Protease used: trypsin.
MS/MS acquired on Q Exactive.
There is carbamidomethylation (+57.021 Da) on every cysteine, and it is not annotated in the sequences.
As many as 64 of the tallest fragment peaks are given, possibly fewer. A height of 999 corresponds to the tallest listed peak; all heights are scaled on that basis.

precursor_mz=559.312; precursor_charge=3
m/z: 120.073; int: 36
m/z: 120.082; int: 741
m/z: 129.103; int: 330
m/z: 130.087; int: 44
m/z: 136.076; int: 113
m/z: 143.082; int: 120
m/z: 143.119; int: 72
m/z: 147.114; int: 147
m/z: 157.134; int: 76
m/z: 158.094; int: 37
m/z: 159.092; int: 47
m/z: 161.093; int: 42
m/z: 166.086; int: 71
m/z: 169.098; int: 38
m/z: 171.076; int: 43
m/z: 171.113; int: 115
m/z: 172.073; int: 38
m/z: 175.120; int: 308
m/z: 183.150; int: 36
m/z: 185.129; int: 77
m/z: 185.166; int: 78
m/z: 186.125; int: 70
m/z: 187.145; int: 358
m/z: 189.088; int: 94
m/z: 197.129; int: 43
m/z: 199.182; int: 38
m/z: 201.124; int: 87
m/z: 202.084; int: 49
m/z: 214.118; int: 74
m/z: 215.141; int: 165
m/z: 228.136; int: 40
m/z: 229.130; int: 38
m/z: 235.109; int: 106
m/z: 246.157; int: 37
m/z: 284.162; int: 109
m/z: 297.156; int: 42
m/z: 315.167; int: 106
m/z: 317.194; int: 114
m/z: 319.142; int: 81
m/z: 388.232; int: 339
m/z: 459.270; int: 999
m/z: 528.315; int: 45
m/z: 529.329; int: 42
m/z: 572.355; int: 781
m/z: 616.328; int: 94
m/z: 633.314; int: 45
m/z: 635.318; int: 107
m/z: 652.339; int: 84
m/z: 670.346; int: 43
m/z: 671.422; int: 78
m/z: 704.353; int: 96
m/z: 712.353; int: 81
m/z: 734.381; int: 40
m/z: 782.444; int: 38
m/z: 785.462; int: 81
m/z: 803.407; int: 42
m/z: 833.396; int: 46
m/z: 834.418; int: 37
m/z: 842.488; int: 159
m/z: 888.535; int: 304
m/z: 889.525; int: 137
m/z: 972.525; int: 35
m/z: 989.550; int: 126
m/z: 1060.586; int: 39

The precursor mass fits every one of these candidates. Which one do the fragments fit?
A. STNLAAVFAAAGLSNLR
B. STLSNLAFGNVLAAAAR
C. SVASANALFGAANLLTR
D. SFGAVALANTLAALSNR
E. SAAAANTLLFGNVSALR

Answer: B (STLSNLAFGNVLAAAAR).

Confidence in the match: almost certain, 99%
What each peak is:
| m/z | ion |
|---|---|
| 120.082 | imm(F) |
| 143.082 | internal AA |
| 157.134 | internal LA-CO |
| 158.094 | y1-NH3 |
| 161.093 | a2 |
| 171.076 | b2-H2O |
| 172.073 | internal GN |
| 175.120 | y1 |
| 185.129 | internal LA |
| 186.125 | internal NV-CO |
| 187.145 | internal TL-CO |
| 189.088 | b2 |
| 197.129 | internal TL-H2O |
| 201.124 | internal LS |
| 202.084 | internal SN |
| 214.118 | internal NV |
| 215.141 | internal TL |
| 228.136 | internal NL |
| 229.130 | y2-NH3 |
| 246.157 | y2 |
| 284.162 | b3-H2O |
| 297.156 | internal LSN-H2O |
| 315.167 | internal LSN |
| 317.194 | y3 |
| 319.142 | internal FGN |
| 388.232 | y4 |
| 459.270 | y5 |
| 572.355 | y6 |
| 616.328 | b6 |
| 670.346 | b7-NH3 |
| 671.422 | y7 |
| 785.462 | y8 |
| 842.488 | y9 |
| 972.525 | y10-NH3 |
| 989.550 | y10 |
| 1060.586 | y11 |